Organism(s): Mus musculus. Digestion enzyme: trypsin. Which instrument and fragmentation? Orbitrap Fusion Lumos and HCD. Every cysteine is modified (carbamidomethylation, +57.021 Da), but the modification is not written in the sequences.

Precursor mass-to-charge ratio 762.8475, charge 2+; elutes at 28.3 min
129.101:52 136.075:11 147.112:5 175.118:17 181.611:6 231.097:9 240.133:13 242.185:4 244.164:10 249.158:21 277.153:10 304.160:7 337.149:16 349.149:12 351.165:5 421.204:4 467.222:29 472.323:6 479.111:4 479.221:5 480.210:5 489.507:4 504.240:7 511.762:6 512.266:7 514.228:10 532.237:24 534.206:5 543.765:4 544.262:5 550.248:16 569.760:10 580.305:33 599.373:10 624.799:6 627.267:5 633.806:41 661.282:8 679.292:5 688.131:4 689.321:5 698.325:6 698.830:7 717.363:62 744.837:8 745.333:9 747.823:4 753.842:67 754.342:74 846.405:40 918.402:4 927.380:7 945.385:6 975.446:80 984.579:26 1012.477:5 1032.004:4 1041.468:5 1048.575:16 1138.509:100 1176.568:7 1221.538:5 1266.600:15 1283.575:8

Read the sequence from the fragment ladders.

The precursor at m/z 762.8475, charge 2+, has a neutral mass of 1523.680 Da.

y series, read from the C-terminus, beginning at water plus a proton (19.018):
y1 175.118: +156.100 = R
y2 304.160: +129.042 = E
y3 467.222: +163.062 = Y
y4 580.305: +113.083 = L/I
y5 717.363: +137.058 = H
y6 846.405: +129.042 = E
y7 975.446: +129.041 = E
y8 1138.509: +163.063 = Y
y9 1266.600: +128.091 = K
What remains between the final y ion and the whole peptide (MH+)? 258.09 = maybe E + E

b-ion series, N-terminus onward, starting at 1.007 (a proton):
b(n) 550.248: +549.241 = residues left unassigned
b(n) 679.292: +129.044 = E
b(n) 945.385: +266.093 = tentatively E + H, order unknown
b(n) 1221.538: +276.153 = tentatively L/I + Y, order unknown
From the end of the b ladder to the whole peptide (MH+, less water): 285.14 = tentatively E + R, or V + W, order unknown

That gives (258.09 Da)KYEEHLYER; these steps do not settle the rest. Read L as L or I.

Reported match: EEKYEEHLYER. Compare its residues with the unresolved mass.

Gap 258.09 -> EE (258.085)
Its calculated mass is 1523.689 Da, and the precursor gives 1523.680.

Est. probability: 99%
Assignments:
- y8, 1138.509
- y7, 975.446
- precursor-H2O 2+ isotope, 754.342
- precursor-H2O 2+, 753.842
- y5, 717.363
- y9 2+, 633.806
- y6, 846.405
- y4, 580.305
- y3, 467.222
- b4-H2O, 532.237
- int. LY-CO, 249.158
- y1, 175.118
- b4, 550.248
- y9, 1266.600
- immonium Y, 136.075
- int. LY, 277.153
- y8 2+, 569.760
- a2, 231.097
- b5-H2O, 661.282
- b7-H2O, 927.380
- y2, 304.160
- y10 2+ isotope, 698.830
- b7, 945.385
- y9-H2O 2+, 624.799
- y10 2+, 698.325
- y10-H2O 2+, 689.321
- b9, 1221.538
- b5, 679.292
- y7-H2O 2+, 479.221
- int. EKY, 421.204